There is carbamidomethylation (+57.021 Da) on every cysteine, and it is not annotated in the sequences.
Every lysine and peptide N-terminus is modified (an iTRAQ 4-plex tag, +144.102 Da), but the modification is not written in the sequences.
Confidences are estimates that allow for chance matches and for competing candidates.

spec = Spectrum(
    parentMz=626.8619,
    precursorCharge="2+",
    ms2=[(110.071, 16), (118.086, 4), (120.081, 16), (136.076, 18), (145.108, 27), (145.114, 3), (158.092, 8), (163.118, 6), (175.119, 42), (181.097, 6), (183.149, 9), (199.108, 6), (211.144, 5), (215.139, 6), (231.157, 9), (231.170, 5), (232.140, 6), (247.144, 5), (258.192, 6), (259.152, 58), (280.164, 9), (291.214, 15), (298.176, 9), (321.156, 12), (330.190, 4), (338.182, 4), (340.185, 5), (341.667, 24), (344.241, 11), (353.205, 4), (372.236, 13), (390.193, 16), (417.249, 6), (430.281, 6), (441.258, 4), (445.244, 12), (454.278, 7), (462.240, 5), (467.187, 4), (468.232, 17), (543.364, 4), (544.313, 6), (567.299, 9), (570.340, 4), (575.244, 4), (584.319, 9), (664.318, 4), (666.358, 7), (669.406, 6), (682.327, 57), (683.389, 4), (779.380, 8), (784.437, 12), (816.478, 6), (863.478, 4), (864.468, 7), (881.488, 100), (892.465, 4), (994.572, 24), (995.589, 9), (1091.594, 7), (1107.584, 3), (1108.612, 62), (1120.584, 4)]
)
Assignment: NLPTVFVYR - 99%
Modified residues: only the fixed ones
Calculated monoisotopic mass: 1251.7097 Da
Backbone bonds with an ion: 8 of 8
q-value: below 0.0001
Source protein: Phosducin-like protein 3 (Pdcl3, Q8BVF2)
Location: 163-171
Precursor neutral mass: 1251.709 Da
Order taken from the database: none
Annotation: immonium F at 120.08; immonium Y at 136.08; intact tag at 145.11; y1-NH3 at 158.09; y1 at 175.12; internal-PT-H2O at 181.10; internal-LP-CO at 183.15; internal-PT at 199.11; internal-LP at 211.14; a1 at 231.16; internal-VF at 247.14; b1 at 259.15; internal-PTV-H2O at 280.16; internal-PTV at 298.18; y2-NH3 at 321.16; y2 at 338.18; a2 at 344.24; b2 at 372.24; internal-PTVF at 445.24; internal-PTVFV at 544.31; b4 at 570.34; y4 at 584.32; y5-NH3 at 666.36; b5 at 669.41; y5 at 683.39; y6 at 784.44; b6 at 816.48; y7-H2O at 863.48; y7-NH3 at 864.47; y7 at 881.49; y8 at 994.57

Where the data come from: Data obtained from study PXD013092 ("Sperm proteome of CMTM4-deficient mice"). Source species: Mus musculus. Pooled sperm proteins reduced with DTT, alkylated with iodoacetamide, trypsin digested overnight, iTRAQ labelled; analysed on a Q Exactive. Experimental condition: material: sperm; itraq mix: Cmtm4 knockout and wild type. Proteolysis: trypsin. MS instrument: Q Exactive.